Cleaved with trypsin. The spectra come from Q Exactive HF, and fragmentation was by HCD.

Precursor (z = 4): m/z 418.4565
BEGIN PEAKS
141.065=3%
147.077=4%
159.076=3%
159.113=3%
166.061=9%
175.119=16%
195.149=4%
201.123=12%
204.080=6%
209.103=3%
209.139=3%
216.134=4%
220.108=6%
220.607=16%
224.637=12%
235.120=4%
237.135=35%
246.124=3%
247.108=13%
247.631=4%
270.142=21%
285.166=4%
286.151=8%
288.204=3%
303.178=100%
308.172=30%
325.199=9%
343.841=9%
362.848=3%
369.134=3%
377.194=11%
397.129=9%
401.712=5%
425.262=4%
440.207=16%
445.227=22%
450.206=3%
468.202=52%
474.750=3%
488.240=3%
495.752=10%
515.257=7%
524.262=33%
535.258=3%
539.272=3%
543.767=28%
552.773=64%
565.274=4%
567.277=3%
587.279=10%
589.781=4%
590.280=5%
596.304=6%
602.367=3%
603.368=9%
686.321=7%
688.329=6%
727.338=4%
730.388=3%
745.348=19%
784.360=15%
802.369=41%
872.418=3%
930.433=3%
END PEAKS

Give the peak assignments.
y1 at 175.119; y2 at 303.178; y5+++ at 235.120; y6++ at 401.712; y7++ at 445.227; y8++ at 495.752; y9++ at 524.262; y10++ at 552.773; b2 at 237.135; b3 at 308.172; b4 at 468.202; b5 at 567.277; y2-H2O at 285.166; y2-NH3 at 286.151; y5-NH3 at 686.321; y7-NH3 at 872.418; y9-H2O++ at 515.257; y10-H2O++ at 543.767; a2 at 209.139; a4 at 440.207; a5 at 539.272; int. GT-H2O at 141.065; int. GT at 159.076; int. HA at 209.103; int. HAC(cam) at 369.134

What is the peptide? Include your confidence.
VHAC(cam)VGGTSVREDQR (99%)